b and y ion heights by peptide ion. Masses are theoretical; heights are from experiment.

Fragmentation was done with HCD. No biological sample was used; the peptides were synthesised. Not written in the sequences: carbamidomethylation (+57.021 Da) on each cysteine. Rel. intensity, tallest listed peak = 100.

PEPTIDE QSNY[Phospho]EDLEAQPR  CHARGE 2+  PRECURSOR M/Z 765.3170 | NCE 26
```text
175.119, 4 y1
216.098, 9 b2
272.172, 100 y2
330.141, 2 b3
400.230, 36 y3
471.267, 49 y4
573.170, 5 b4
600.310, 56 y5
600.750, 4 y9++
657.772, 12 y10++
701.288, 8 y11++
702.213, 2 b5
713.394, 32 y6
817.240, 2 b6
828.421, 47 y7
930.324, 2 b7
957.464, 45 y8
1059.367, 2 b8
1200.493, 19 y9
1258.462, 2 b10
1314.536, 16 y10
1401.568, 4 y11
```

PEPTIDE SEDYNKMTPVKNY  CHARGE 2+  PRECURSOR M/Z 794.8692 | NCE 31
```text
217.082, 68 b2
296.124, 60 y2
332.109, 100 b3
424.219, 92 y3
609.215, 22 b5
620.340, 63 y5
704.332, 46 b12++
721.388, 36 y6
868.351, 25 b7
969.398, 65 b8
1094.566, 23 y9
1165.519, 41 b10
```

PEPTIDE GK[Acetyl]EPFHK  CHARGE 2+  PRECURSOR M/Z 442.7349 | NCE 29
```text
147.113, 26 y1
228.134, 100 b2
284.172, 42 y2
357.177, 26 b3
414.224, 11 y6++
431.240, 21 y3
528.293, 89 y4
657.336, 43 y5
738.357, 8 b6
```

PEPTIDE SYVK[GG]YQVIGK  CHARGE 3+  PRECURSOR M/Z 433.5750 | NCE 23
```text
147.113, 11 y1
204.134, 28 y2
251.103, 47 b2
296.658, 7 b4++
317.218, 27 y3
350.171, 10 b3
416.287, 37 y4
442.219, 8 b6++
475.277, 29 y7++
524.811, 100 y8++
544.345, 16 y5
576.806, 4 b9++
592.309, 12 b4
606.343, 5 y9++
707.409, 26 y6
755.372, 4 b5
883.431, 8 b6
```

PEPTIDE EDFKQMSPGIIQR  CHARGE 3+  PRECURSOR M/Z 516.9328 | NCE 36
```text
175.119, 21 y1
245.077, 8 b2
303.178, 14 y2
342.214, 26 y6++
392.145, 2 b3
416.262, 37 y3
520.240, 2 b4
529.346, 19 y4
586.367, 73 y5
648.299, 8 b5
683.420, 100 y6
770.452, 8 y7
779.339, 3 b6
866.371, 2 b7
901.492, 3 y8
1029.551, 3 y9
```

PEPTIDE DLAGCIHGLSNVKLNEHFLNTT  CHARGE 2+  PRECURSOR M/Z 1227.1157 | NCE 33
```text
229.118, 35 b2
300.155, 27 b3
357.177, 33 b4
517.208, 61 b5
595.309, 9 y5
630.292, 25 b6
732.367, 41 y6
767.350, 89 b7
824.372, 60 b8
843.944, 7 y15++
861.410, 11 y7
912.474, 23 y16++
929.965, 72 b17++
937.456, 50 b9
975.453, 19 y8
1003.499, 100 b18++
1024.488, 19 b10
1060.041, 64 b19++
1077.542, 15 y19++
1088.537, 10 y9
1113.060, 15 y20++
1117.063, 40 b20++
1138.531, 21 b11
1167.587, 15 b21++
1169.602, 15 y21++
1216.632, 16 y10
1237.599, 24 b12
1365.694, 14 b13
```

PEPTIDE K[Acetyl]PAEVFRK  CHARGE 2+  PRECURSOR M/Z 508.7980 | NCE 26
```text
147.113, 31 y1
268.166, 23 b2
303.214, 4 y2
339.203, 17 b3
375.219, 11 y6++
423.745, 81 y7++
435.745, 23 b7++
450.282, 12 y3
468.245, 11 b4
549.351, 20 y4
567.314, 3 b5
678.393, 20 y5
714.382, 4 b6
749.430, 68 y6
846.483, 100 y7
```

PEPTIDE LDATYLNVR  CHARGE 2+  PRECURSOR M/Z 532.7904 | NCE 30
```text
175.119, 40 y1
229.118, 100 b2
274.187, 5 y2
300.155, 23 b3
332.692, 5 y5++
388.230, 24 y3
401.203, 8 b4
501.314, 56 y4
564.266, 2 b5
664.378, 94 y5
765.425, 59 y6
836.462, 84 y7
951.489, 49 y8
```

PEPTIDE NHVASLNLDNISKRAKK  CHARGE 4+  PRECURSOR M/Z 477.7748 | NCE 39
```text
147.113, 21 y1
252.109, 100 b2
275.208, 5 y2
346.245, 4 y3
351.178, 70 b3
359.240, 9 y6++
415.782, 9 y7++
422.215, 41 b4
472.804, 25 y8++
502.346, 10 y4
509.247, 53 b5
530.317, 32 y9++
586.859, 16 y10++
622.331, 8 b6
630.441, 8 y5
643.881, 10 y11++
717.473, 46 y6
736.374, 9 b7
830.557, 8 y7
944.600, 6 y8
1059.627, 7 y9
```